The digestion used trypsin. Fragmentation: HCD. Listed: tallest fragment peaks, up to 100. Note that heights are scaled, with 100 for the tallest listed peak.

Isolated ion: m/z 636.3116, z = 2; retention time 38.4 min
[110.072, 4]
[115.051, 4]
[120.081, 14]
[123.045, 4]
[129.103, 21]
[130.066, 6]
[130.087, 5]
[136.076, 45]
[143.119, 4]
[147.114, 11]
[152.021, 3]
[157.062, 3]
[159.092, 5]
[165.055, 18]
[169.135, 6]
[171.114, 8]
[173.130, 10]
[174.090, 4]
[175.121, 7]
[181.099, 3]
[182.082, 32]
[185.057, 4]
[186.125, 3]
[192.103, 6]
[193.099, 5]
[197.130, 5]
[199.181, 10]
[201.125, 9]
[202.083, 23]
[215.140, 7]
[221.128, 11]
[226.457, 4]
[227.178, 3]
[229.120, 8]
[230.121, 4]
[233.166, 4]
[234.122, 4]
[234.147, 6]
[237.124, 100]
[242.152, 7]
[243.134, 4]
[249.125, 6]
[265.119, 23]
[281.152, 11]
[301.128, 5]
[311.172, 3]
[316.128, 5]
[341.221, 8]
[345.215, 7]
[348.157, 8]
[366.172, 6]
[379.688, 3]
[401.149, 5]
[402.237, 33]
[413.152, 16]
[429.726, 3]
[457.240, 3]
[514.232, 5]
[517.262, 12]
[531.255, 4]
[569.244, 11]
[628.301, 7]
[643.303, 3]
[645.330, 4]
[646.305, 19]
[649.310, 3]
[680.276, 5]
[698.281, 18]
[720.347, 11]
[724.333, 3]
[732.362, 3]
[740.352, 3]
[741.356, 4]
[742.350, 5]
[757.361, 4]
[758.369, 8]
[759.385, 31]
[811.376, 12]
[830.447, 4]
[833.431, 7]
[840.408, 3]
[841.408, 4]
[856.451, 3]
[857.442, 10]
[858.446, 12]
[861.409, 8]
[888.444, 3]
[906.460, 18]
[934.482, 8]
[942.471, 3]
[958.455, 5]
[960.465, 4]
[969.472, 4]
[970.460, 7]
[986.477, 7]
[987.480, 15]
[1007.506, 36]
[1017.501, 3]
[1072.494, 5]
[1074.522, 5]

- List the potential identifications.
  TYTFLEDGPTK
Estimated confidence: very high

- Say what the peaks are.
  237.124: a2 | 136.076: Y immonium | 1007.506: y9 | 402.237: y4 | 759.385: y7 | 265.119: b2 | 129.103: y1-H2O | 646.305: y6 | 906.460: y8 | 120.081: F immonium | 517.262: y5 | 147.114: y1 | 221.128: int. TF-CO | 348.157: b3-H2O | 628.301: y6-H2O | 215.140: int. LE-CO | 345.215: y3 | 249.125: int. TF | 366.172: b3 | 130.087: y1-NH3 | 243.134: int. LE | 888.444: y8-H2O

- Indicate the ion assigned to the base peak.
  m/z 237.124 is due to a2, that is, the first 2 residues (TY), charge 1+, minus CO.

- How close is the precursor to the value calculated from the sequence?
  A theoretical m/z of 636.3113 puts the error at +0.4 ppm.

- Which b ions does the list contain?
  b2 and b3.

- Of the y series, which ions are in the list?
  y1, y3, y4, y5, y6, y7, y8 and y9.